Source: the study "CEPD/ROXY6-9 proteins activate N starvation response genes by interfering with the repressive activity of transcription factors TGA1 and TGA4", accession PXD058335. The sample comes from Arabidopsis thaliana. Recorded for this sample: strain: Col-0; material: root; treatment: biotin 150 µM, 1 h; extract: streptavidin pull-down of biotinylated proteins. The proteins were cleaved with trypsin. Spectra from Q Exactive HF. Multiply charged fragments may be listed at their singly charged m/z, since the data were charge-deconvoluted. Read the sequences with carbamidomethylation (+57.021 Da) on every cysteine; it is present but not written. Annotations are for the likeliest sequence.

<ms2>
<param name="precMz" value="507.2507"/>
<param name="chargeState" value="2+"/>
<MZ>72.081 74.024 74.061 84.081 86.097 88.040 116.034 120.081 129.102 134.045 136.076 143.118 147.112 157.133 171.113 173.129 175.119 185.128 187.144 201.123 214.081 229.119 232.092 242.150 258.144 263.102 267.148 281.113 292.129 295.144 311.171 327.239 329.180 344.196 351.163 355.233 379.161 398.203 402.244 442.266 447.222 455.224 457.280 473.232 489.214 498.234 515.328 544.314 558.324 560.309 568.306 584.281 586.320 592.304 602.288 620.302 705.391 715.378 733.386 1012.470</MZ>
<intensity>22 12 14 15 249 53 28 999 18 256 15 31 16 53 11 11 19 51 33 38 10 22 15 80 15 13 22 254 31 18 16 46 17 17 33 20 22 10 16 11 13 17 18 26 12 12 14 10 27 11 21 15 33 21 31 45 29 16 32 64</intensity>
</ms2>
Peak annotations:
ion	m/z
Imm-F	120.08
y1	134.05
y2	281.11
Imm-L/I	86.10
b3	242.15
a2	157.13
Imm-D	88.04
b2	185.13
a4	327.24
int IS	201.12
b7	586.32
b8	733.39
int SGF	292.13
int GI-CO	143.12
a8	705.39
y1-H2O	116.03
a7	558.32
int FF-CO	267.15
int SSGF	379.16
b7-H2O	568.31
b4	355.23
int FF	295.14
int AGIS	329.18
b8-H2O	715.38
int SSG	232.09
int GIS	258.14
y2-H2O	263.10
b5	442.27
int IS-CO	173.13
int GI	171.11
int SSG-H2O	214.08
Proposed peptides: {"LAGISSGFFD": 0.99}
PTMs: none; Chemical formula: C47H68N10O15; Explained intensity: 81%; Bonds covered: 7 of 9; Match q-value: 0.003; Protein's organism: Arabidopsis thaliana